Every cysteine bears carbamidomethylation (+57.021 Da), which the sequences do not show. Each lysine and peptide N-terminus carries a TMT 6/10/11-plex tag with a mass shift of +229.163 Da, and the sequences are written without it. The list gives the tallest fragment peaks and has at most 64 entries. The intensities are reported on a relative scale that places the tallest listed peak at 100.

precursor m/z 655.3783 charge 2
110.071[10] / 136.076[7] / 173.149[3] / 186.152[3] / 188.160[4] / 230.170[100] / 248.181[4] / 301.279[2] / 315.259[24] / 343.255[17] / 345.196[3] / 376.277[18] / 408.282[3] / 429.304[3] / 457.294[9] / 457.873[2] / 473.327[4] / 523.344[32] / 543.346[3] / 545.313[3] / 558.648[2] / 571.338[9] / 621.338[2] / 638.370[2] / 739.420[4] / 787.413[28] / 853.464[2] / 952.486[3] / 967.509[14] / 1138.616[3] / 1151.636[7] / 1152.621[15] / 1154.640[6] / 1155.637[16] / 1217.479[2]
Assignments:
m/z 376.277: y1
m/z 523.344: y2
m/z 638.370: y3
m/z 739.420: y4
m/z 853.464: y5
m/z 967.509: y6
m/z 343.255: b1
m/z 457.294: b2
m/z 571.338: b3
m/z 787.413: b5
m/z 621.338: y3-17
m/z 315.259: a1
m/z 429.304: a2
m/z 543.346: a3
m/z 230.170: whole tag
Top hit: INNTDFK
Estimated probability: 0.99
Competing matches: none found
Modifications: only the fixed ones
Molecular formula: C53[13C]8H98N12[15N]2O17
Theoretical neutral mass: 1308.7443 Da
Error: -1.8 ppm
Backbone bonds with an ion: 6 of 6
Taxon: Homo sapiens
Precursor neutral mass: 1308.742 Da
Specificity: one end was not made by the enzyme
Stretches of unproven order: none

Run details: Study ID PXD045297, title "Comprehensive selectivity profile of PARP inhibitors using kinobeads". This one is from Homo sapiens. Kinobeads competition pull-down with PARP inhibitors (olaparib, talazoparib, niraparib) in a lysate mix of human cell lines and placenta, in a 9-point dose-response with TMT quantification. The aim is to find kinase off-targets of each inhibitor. Experimental condition: material: lysate mix of HEK293, K-562, HepG2 cells and placenta; method: kinobeads pull-down, TMT labelled. Cleavage enzyme: trypsin.